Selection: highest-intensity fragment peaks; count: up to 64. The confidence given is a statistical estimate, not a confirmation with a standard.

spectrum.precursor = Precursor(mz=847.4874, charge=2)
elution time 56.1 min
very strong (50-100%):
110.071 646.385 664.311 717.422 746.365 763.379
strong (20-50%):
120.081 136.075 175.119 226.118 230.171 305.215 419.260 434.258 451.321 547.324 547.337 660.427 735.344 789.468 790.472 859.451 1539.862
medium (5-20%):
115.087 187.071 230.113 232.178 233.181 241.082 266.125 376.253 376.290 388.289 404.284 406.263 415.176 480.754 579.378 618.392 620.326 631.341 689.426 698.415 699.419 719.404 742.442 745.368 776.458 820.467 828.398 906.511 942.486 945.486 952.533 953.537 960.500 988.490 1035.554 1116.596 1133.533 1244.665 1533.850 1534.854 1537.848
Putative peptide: (+304.21)-ELLEYYQK(+304.21)
ID confidence: 99%
Chemical formula: C67[13C]14H126N12[15N]4O22
Error: +1.1 ppm
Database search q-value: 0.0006
Source protein: Coiled-coil domain-containing protein 77 (CCDC77, Q9BR77)
Taxon: Homo sapiens
Measured neutral mass: 1692.960 Da
Order not shown by the fragments: none
Labelled peaks: 136.08 is Imm-Y, 305.22 is intact tag, 406.26 is a1, 434.26 is b1, 451.32 is y1, 547.34 is b2, 579.38 is y2, 660.43 is b3, 742.44 is y3, 789.47 is b4, 790.47 is b4 M+1, 952.53 is b5

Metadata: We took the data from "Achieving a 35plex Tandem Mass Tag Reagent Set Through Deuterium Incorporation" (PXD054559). The biological source of the sample is Homo sapiens. Experimental condition: material: cells. The proteins were cleaved with trypsin. Fragmentation by HCD.